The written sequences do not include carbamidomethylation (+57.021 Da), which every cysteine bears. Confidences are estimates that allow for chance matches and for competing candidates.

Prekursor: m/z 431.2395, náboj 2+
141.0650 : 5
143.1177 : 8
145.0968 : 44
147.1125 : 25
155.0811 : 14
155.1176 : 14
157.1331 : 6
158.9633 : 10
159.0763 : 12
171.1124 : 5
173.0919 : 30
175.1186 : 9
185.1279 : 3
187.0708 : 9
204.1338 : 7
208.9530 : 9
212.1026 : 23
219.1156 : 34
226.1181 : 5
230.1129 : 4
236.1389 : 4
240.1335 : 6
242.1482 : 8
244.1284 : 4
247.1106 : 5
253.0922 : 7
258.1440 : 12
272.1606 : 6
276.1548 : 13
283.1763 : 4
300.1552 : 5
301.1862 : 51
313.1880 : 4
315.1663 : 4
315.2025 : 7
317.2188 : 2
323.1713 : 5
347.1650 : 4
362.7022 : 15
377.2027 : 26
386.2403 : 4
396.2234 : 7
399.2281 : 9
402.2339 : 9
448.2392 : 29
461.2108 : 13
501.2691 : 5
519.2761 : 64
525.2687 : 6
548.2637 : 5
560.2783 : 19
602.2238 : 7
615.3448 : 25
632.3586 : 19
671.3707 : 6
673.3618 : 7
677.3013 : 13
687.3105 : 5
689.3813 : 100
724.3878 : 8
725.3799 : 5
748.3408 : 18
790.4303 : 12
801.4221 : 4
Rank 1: ATGLAATEK, very strong
Modifications: none | Molecular formula: C36H64N10O14 | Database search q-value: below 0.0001 | Source protein: Phenylalanine--tRNA ligase beta subunit (pheT, Q6MMJ1) | Residues: 537-545 | Protein's organism: Bdellovibrio bacteriovorus | Observed mass: 860.464 Da
Ion assignments: internal TG-H2O (141.0650); internal GL-CO (143.1177); a2 (145.0968); y1 (147.1125); b2-H2O (155.0811); internal TG (159.0763); internal GL (171.1124); b2 (173.0919); b3-H2O (212.1026); internal AAT-H2O (226.1181); b3 (230.1129); internal GLA (242.1482); internal AAT (244.1284); y2-H2O (258.1440); internal TGL (272.1606); y2 (276.1548); internal GLAA (313.1880); y3 (377.2027); b5-H2O (396.2234); y4 (448.2392); y5-H2O (501.2691); y5 (519.2761); y6 (632.3586); y7-H2O (671.3707); y7 (689.3813); y8 (790.4303)
Likely co-fragmented peptide: IAENMQR/2 at m/z 431.22, with y1 (175.1186); b2 (185.1279); y4 (548.2637); y5 (677.3013); b6 (687.3105); y6 (748.3408)

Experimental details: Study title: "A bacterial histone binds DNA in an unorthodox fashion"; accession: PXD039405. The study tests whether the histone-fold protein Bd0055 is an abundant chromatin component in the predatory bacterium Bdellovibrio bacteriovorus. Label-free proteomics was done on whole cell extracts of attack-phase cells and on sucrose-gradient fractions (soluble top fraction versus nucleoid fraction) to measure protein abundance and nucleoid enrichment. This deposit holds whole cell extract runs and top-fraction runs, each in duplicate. Proteins were subjected to digestion with trypsin. MS/MS fragmentation: HCD.